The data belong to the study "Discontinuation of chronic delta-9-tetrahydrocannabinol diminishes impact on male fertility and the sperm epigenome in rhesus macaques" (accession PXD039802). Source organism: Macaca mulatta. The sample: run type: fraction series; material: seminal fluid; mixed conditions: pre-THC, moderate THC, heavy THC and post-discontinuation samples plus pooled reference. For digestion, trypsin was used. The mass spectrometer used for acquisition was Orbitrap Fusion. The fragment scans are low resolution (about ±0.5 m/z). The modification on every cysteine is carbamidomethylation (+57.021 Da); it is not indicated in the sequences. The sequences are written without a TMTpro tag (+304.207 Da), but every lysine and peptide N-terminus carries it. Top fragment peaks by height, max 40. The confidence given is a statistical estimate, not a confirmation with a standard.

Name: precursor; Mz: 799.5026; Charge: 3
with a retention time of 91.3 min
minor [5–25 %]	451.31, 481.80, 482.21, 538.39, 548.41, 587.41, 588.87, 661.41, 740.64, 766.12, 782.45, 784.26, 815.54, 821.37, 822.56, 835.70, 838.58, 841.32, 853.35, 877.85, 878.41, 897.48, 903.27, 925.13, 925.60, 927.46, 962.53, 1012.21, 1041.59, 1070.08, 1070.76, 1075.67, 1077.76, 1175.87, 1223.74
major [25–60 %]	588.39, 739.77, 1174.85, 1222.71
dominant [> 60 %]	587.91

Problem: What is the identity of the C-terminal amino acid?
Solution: Lysine, written K.

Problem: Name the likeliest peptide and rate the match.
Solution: {"LGGPSVFLFPPKPK": 0.95}

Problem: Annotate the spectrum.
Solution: {"587.91": "y5++", "1174.85": "y5", "1222.71": "b9", "1223.74": "b9 iso1", "815.54": "b6", "962.53": "b7", "548.41": "y2", "1175.87": "y5 iso1", "841.32": "y9++", "661.41": "y6++", "1075.67": "b8", "925.13": "b12++", "538.39": "b8++", "451.31": "y1", "1077.76": "y4", "481.80": "b7++"}

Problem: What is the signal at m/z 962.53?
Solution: m/z 962.53: b7, the first 7 residues (LGGPSVF), charge 1+.